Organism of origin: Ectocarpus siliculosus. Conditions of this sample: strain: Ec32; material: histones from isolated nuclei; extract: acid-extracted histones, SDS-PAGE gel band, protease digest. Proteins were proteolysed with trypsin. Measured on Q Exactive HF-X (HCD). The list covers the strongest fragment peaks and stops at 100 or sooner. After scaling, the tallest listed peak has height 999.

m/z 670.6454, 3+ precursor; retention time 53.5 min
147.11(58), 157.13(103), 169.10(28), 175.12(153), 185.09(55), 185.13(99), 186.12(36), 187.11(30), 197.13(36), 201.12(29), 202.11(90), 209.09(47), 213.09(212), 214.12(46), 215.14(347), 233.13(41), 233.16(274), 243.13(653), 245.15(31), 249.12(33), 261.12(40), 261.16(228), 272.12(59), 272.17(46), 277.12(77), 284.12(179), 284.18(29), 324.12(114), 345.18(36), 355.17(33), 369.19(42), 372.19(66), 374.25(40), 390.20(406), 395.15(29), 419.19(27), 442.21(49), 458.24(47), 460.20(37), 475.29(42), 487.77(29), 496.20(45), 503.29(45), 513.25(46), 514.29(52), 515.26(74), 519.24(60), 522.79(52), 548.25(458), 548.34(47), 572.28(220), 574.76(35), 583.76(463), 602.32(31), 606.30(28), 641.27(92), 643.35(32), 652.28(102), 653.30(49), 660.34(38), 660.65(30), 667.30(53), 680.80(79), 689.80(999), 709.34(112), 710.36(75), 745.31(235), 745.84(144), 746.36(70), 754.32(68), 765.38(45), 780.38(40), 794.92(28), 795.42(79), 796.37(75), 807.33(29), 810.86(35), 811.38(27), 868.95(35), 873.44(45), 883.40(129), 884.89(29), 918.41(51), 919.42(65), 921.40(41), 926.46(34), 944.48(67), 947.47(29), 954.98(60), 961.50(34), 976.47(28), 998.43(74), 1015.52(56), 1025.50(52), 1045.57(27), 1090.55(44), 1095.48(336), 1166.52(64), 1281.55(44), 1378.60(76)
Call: LEFLEPDAPDSSHGGPGER (prob. 99%)
Modified residues: none
Precursor error: +0.9 ppm
Bond coverage: 15 of 18
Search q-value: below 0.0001
Species: Ectocarpus siliculosus
Peaks accounted for: 169.10 = internal AP; 175.12 = y1; 185.09 = internal PD-CO; 213.09 = internal PD; 215.14 = a2; 233.16 = internal FL-CO; 243.13 = b2; 249.12 = y5-H2O++; 261.16 = internal FL; 277.12 = internal EF; 284.12 = internal PDA; 355.17 = y7++; 372.19 = b3-H2O; 390.20 = b3; 442.21 = y9++; 458.24 = y4; 475.29 = a4; 496.20 = internal PDAPD; 503.29 = b4; 515.26 = y5; 519.24 = internal EFLE; 548.25 = y11++; 572.28 = y6; 574.76 = y12-H2O++; 583.76 = y12++; 641.27 = y13++; 680.80 = y14-H2O++; 689.80 = y14++; 709.34 = y7; 754.32 = y15++; 796.37 = y8; 810.86 = y16++; 883.40 = y9; 918.41 = b18++; 998.43 = y10; 1095.48 = y11; 1166.52 = y12; 1281.55 = y13; 1378.60 = y14